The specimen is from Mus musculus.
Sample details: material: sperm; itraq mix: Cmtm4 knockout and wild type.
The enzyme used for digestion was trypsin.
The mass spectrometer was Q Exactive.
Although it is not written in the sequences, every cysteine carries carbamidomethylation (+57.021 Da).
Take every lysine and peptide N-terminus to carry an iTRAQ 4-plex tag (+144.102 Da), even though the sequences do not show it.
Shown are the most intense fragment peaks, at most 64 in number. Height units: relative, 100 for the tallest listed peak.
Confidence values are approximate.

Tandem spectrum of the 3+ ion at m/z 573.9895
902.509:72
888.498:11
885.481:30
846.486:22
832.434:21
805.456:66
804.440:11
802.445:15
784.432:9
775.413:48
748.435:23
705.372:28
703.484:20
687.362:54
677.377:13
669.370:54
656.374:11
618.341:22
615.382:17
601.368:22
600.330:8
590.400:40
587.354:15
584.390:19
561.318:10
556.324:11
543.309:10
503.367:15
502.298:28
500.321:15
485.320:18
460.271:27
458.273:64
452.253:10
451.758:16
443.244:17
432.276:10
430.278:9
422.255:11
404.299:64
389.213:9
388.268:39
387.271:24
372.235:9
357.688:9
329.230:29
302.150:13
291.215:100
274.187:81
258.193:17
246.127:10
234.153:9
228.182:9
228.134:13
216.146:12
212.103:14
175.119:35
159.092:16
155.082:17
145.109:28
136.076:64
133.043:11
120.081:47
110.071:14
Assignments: y1 175.119; y3 387.271; y4 502.298; y5 601.368; y6 748.435; y7 805.456; y8 902.509; y8++ 451.758; b1 216.146; b2 329.230; b3 460.271; b4 561.318; b5 618.341; b6 705.372; y8-NH3 885.481; y8-NH3++ 443.244; b4-H2O 543.309; b5-H2O 600.330; b6-H2O 687.362; a3 432.276; a6 677.377; int PGF 302.150; imm(F) 120.081; intact tag 145.109
Peptide candidates:
  ALMTGSLPGFVDVIR (0.99)
PTMs: only the fixed ones | Monoisotopic mass: 1718.9511 Da | Matched intensity: 40% | Protein match: Phosphatidylinositol glycan anchor biosynthesis, class G (Pigg, D3Z3Y1) | Residues: 121-135 | Taxon: Mus musculus | Neutral mass: 1718.947 Da